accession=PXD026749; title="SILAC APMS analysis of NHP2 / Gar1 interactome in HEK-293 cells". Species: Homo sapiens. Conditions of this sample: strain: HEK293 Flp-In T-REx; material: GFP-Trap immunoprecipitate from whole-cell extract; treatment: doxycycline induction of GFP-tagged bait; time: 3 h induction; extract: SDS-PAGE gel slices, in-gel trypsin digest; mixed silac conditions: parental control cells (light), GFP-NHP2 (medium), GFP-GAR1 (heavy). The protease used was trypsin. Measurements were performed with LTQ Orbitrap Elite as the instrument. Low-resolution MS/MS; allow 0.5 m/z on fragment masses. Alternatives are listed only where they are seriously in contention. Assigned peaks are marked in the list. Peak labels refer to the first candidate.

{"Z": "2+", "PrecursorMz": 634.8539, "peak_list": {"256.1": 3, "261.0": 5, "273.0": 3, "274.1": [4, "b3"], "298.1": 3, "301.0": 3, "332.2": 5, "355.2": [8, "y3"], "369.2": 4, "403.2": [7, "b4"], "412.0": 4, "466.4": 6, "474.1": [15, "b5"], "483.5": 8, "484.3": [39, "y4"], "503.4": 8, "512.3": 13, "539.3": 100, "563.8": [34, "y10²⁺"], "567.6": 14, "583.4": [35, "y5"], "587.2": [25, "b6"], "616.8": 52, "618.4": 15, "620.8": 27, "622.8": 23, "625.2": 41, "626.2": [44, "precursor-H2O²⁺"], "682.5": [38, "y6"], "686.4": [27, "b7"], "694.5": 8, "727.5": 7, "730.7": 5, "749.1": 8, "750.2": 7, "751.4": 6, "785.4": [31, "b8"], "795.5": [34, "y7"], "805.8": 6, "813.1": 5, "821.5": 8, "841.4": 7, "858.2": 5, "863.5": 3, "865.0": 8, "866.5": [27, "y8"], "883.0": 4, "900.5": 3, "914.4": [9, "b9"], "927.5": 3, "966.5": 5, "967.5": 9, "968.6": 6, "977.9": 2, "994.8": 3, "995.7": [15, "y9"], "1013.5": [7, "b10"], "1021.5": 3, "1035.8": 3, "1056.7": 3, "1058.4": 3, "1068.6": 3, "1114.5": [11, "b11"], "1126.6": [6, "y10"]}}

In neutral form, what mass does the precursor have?
The m/z less the proton mass (1.00728), all multiplied by 2, is 1267.693 Da.

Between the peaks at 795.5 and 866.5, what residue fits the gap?
The gap equals 71.0 and corresponds to alanine (A), which has a residue mass of 71.0.

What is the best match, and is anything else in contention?
1) AAMEALVVEVTK(+8), probability 0.99